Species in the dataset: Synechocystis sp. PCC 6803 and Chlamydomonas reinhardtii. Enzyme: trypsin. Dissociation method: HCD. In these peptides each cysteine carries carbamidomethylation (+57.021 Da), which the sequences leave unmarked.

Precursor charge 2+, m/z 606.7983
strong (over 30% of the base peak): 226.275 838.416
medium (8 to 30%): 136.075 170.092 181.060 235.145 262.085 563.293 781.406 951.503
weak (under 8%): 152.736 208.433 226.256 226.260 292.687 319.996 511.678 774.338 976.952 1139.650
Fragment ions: 563.29 [y4] | 781.41 [y6] | 838.42 [y7] | 951.50 [y8] | 262.09 [b2] | 136.08 [Y immonium]
Best candidate: NM(+15.99)IGAFYQPR (prob. 0.90)
PTMs: oxidation on M2
Calculated monoisotopic mass: 1211.5757 Da
Matched intensity: 36%
Bond coverage: 4 of 9
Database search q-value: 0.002
Source protein: 3-dehydroquinate synthase, chloroplastic (CHLRE_08g368950v5, A8J463)
Position in protein: 256-265
Protein's organism: Chlamydomonas reinhardtii
Order not fixed by the main ion series: N1-M2, A5-F6, Y7-R10